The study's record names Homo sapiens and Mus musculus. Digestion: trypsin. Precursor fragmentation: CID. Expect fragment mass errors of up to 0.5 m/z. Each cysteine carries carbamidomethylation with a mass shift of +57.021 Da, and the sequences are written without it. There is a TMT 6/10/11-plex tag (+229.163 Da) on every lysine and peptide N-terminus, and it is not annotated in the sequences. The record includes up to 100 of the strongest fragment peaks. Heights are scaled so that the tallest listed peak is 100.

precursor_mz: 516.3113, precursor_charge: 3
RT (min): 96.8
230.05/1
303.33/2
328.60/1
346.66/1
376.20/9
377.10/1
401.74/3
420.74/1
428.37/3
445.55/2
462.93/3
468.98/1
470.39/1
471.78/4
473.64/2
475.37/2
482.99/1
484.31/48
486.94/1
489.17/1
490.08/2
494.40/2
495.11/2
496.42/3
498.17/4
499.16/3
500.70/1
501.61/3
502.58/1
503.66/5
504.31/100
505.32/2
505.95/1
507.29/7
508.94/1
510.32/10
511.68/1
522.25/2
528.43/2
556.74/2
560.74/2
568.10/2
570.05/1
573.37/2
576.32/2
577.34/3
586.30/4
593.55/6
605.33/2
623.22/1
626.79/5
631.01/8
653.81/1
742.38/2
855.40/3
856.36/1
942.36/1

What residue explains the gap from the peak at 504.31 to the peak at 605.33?
Difference 101.02, in line with threonine (T) (residue mass 101.05).

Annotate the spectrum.
- y1, 376.20
- y2, 504.31
- y3, 605.33
- y3++, 303.33
- b6, 855.40
- b6++, 428.37
- b7++, 471.78
- b8++, 522.25
- b9++, 586.30
- b9-H2O++, 577.34
- y1 iso1, 377.10
- y2 iso1, 505.32
- b6 iso1, 856.36

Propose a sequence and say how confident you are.
1) LNAVDLSTQK 0.98